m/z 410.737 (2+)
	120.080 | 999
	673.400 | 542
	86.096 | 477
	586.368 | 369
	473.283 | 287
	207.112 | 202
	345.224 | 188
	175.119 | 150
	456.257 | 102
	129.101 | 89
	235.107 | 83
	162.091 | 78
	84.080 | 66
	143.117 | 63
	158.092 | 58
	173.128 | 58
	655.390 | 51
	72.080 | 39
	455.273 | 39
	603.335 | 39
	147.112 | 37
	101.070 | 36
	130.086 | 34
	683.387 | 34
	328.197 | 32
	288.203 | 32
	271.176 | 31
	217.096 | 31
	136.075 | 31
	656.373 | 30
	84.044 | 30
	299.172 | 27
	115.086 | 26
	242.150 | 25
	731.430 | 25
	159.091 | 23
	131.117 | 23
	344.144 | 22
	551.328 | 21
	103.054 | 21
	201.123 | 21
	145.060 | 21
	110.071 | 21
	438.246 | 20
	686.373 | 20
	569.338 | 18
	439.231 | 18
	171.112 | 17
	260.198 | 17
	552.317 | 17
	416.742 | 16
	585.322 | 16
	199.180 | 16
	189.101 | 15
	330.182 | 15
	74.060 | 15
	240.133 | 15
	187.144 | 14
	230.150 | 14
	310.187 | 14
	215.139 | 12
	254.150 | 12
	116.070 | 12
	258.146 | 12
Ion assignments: y1 +R = 175.119 | y2 +L = 288.203 | y3 +G = 345.224 | y4 +Q = 473.283 | y5 +L = 586.368 | y6 +S = 673.400 | b2 +FS = 235.107 | y1-NH3 = 158.092 | y2-NH3 = 271.176 | y3-NH3 = 328.197 | y4-H2O = 455.273 | y4-NH3 = 456.257 | y5-NH3 = 569.338 | y6-H2O = 655.390 | y6-NH3 = 656.373 | b2-H2O = 217.096 | b3-H2O = 330.182 | a2 = 207.112 | internal GL-CO = 143.117 | internal GL = 171.112 | internal SL-CO = 173.128 | internal SL = 201.123 | internal LQ = 242.150 | internal LQG = 299.172 | immonium Q-NH3 = 84.044 | immonium L/I = 86.096 | immonium Q = 101.070 | immonium F = 120.080
Proposed sequence: FSLQGLR
Est. probability: 0.99
Other possibilities: none
Calculated mass: 819.4603 Da; Matched intensity: 81%; Source protein: guanylate cyclase (TGME49_254370, S8GT16); Location: 1993-1999; Order taken from the database: none

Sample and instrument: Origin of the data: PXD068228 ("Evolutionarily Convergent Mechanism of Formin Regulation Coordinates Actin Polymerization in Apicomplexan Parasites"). The sample analysed here came from Toxoplasma gondii ME49. Conditions of this sample: strain: ME49; extract: in-gel tryptic digest. Digested with trypsin. Acquisition was done on Orbitrap Eclipse.